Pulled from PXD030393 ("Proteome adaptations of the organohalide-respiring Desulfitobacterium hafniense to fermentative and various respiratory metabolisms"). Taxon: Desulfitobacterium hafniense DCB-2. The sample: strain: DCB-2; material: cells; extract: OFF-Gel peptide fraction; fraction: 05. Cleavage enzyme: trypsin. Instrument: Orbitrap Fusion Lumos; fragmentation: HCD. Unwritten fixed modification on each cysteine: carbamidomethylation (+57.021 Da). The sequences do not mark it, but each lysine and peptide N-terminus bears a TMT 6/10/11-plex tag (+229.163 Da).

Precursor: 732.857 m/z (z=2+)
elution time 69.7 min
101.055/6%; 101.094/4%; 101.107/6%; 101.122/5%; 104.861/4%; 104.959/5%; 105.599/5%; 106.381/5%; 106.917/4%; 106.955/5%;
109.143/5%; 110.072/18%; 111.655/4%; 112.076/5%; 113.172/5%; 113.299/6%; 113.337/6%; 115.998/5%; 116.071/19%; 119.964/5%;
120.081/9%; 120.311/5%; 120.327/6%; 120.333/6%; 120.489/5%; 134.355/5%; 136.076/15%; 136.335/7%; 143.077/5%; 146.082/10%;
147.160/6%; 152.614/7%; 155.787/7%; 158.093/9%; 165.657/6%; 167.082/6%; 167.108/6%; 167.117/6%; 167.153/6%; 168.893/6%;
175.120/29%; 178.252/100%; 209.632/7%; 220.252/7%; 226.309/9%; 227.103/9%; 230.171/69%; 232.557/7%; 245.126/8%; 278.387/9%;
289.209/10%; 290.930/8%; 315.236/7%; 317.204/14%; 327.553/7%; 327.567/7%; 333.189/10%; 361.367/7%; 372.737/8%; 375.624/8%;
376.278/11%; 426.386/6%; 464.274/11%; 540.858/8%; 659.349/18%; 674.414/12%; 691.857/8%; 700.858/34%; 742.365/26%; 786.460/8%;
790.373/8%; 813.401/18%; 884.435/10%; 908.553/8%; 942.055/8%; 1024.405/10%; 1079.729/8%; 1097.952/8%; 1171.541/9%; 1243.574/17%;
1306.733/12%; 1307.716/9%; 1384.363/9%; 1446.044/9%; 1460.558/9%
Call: SFYDAAM(ox)TASR 99%
Calculated monoisotopic mass: 1463.6918 Da | Matched intensity: 32% | Source protein: cysteine desulfurase (Dhaf_3910, B8FSD7) | Measured neutral mass: 1463.699 Da
Peak assignments:
ion	m/z
cleaved tag	230.171
precursor-64^2	700.858
y1	175.120
b4	742.365
y7-64	659.349
b5	813.401
Imm-Y	136.076
b1	317.204
b2	464.274
y3	333.189
a1	289.209
b6	884.435
y1-17	158.093
Imm-F	120.081
y2-17	245.126